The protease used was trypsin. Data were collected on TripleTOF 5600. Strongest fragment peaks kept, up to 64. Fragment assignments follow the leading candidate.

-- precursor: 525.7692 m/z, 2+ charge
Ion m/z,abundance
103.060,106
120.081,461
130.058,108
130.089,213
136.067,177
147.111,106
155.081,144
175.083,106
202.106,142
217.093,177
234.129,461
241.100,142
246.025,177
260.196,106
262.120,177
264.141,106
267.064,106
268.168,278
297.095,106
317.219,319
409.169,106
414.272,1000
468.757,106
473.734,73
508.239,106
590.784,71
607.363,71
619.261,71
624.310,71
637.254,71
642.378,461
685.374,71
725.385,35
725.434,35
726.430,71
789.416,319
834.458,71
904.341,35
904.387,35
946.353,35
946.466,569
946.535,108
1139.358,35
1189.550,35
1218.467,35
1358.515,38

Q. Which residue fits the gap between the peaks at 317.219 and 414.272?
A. The distance between the peaks is 97.053, which fits the residue mass of proline (P), 97.053.

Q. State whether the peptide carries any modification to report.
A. Affirmative: oxidation on M3.

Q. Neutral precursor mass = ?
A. From (m/z − 1.00728) × 2 we get 1049.524 Da.

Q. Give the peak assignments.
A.
m/z 414.27: y4
m/z 642.38: y6
m/z 120.08: imm. F
m/z 317.22: y3
m/z 789.42: y7
m/z 268.17: internal LPG
m/z 262.12: b2
m/z 155.08: internal PG
m/z 147.11: y1
m/z 260.20: y2
m/z 619.26: b5-H2O
m/z 637.25: b5

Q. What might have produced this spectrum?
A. NFM[Oxidation]DLPGIK
Confidence in the match: firm, 99%

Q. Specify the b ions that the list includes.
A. b2 and b5.

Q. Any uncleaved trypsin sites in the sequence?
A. Count: 0.

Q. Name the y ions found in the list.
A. y1, y2, y3, y4, y6 and y7.